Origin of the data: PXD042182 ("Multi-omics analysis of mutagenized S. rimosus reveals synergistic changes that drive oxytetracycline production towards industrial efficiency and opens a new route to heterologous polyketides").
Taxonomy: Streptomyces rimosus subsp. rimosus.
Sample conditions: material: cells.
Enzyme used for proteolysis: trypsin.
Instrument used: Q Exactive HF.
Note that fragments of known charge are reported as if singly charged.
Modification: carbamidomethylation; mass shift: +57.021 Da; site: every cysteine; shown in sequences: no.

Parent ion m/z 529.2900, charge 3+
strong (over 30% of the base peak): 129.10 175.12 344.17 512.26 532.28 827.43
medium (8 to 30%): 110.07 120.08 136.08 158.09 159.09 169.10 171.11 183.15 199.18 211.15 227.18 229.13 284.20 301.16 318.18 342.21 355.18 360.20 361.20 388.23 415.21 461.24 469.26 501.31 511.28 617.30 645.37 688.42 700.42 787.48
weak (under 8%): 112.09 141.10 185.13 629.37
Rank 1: LLSDAAQELLATAGGR
Conf.: strong, 90%
Formula: C67H116N20O24 | Monoisotopic mass: 1584.8471 Da | Precursor mass error: +0.7 ppm | Cleavages seen: 6 of 15 | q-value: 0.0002 | Species: Streptomyces rimosus | Neutral mass: 1584.848 Da
Explained peaks: 112.09 imm R-17, 158.09 y1-17, 175.12 y1, 199.18 a2, 227.18 b2, 360.20 y4, 461.24 y5, 532.28 y6, 645.37 y7